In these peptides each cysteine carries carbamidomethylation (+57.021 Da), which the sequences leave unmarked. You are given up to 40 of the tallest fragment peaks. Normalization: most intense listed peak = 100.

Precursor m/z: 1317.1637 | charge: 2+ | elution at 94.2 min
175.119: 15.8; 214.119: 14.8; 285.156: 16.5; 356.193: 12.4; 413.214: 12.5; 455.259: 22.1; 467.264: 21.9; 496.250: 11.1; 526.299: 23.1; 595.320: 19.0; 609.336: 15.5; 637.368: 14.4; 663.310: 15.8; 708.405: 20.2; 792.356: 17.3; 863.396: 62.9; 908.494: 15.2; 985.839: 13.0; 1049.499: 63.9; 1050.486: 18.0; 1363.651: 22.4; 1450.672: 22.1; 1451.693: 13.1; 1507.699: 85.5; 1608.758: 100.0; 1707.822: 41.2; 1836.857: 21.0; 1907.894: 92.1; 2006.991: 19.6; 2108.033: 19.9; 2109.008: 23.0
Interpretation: AAAAAGLTVAEVTGSNTVSVAEDELMR (secure, 99%)
Modified residues: none; Formula: C109H185N31O42S; Calculated monoisotopic mass: 2632.3014 Da; Share of listed intensity explained: 82%; Bond coverage: 18 of 26; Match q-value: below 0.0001; Protein: Formate dehydrogenase, mitochondrial (fdh, Q5NE18); Residues: 134-160; Species: Solanum lycopersicum; Precursor neutral mass: 2632.313 Da; Order not fixed by the main ion series: N16-V18, S19-V20, D23-M26
Peak labels:
- 175.119: y1
- 214.119: b3
- 285.156: b4
- 356.193: b5
- 413.214: b6
- 526.299: b7
- 609.336: b8-H2O
- 663.310: y5
- 708.405: b9-H2O
- 792.356: y6
- 863.396: y7
- 908.494: b11-H2O
- 1049.499: y9
- 1363.651: y12
- 1450.672: y13
- 1507.699: y14
- 1608.758: y15
- 1707.822: y16
- 1836.857: y17
- 1907.894: y18
- 2006.991: y19
- 2108.033: y20

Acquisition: Sample from Solanum lycopersicum. Conditions of this sample: strain: Micro-Tom; material: stamens from 10 mm floral buds. The peptides result from digestion with trypsin. Spectra were acquired on Q Exactive.